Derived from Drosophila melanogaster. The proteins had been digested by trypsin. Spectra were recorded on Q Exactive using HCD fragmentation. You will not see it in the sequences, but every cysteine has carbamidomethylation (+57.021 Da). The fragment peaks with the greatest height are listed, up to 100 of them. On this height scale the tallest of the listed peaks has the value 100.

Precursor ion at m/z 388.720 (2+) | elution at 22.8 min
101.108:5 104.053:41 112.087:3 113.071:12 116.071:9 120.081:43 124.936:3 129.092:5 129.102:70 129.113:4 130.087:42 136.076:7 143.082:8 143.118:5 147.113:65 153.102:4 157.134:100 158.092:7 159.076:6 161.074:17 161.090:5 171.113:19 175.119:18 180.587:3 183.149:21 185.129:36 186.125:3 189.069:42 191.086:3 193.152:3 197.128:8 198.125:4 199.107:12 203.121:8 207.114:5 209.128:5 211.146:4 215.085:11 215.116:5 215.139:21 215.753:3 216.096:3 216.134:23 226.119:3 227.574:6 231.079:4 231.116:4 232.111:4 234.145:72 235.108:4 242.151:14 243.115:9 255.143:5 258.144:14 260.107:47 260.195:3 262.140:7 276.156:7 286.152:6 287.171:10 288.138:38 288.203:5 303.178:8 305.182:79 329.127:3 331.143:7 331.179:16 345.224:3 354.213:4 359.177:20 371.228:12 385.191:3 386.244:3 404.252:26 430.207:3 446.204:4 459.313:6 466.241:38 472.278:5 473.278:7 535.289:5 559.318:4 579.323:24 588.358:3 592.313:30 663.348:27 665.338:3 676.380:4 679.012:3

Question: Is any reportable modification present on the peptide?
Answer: Nope.

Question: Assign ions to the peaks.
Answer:
147.113: y1
234.145: y2
305.182: y3
404.252: y4
535.289: y5
592.313: y6
663.348: y7
185.129: b2
242.151: b3
129.102: y1-H2O
130.087: y1-NH3
216.134: y2-H2O
287.171: y3-H2O
386.244: y4-H2O
157.134: a2
143.118: internal VA-CO
159.076: internal AS
161.074: internal GM-CO
171.113: internal VA
189.069: internal GM
203.121: internal MV-CO
231.116: internal MV
258.144: internal VAS
260.107: internal AGM
288.138: internal GMV
359.177: internal AGMV
101.108: imm K
104.053: imm M

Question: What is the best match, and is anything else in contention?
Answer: LAGMVASK (secure)

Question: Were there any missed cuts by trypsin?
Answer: Missed sites: 0.

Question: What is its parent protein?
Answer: 26S proteasome non-ATPase regulatory subunit 1 (Rpn2, Q9V3P6), residues 60 to 67.